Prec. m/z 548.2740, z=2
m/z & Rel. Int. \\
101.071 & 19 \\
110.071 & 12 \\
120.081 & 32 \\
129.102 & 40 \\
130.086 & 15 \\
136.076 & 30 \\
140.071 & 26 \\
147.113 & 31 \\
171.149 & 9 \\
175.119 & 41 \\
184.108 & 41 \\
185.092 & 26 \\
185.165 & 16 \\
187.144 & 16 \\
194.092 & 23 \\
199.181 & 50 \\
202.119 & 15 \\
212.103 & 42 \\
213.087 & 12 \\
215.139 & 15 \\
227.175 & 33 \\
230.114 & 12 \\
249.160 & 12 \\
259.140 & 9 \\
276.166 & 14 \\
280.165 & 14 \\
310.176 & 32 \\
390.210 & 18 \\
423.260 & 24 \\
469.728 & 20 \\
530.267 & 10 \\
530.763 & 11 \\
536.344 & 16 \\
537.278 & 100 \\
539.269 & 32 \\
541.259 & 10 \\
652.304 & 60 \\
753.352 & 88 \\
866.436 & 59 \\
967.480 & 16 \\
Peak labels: 175.12 -> y1 +R, 276.17 -> y2 +T, 390.21 -> y3 +N, 537.28 -> y4 +F, 652.30 -> y5 +D, 753.35 -> y6 +T, 866.44 -> y7 +L, 967.48 -> y8 +T, 230.11 -> b2 +QT, 259.14 -> y2-NH3, 212.10 -> b2-H2O, 213.09 -> b2-NH3, 541.26 -> b5-H2O, 101.07 -> a1, 202.12 -> a2, 539.27 -> precursor-H2O++, 187.14 -> internal TL-CO, 215.14 -> internal TL, 120.08 -> Imm-F
Candidates:
* QTLTDFNTR - confident
Modified residues: none
Molecular formula: C46H74N14O17
Error: -2.0 ppm
Matched intensity: 55%
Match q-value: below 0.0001
Residues the ladder does not order: none

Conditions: Sample organism: Drosophila melanogaster. The peptides result from digestion with trypsin. MS2 spectra: HCD, acquired on Q Exactive.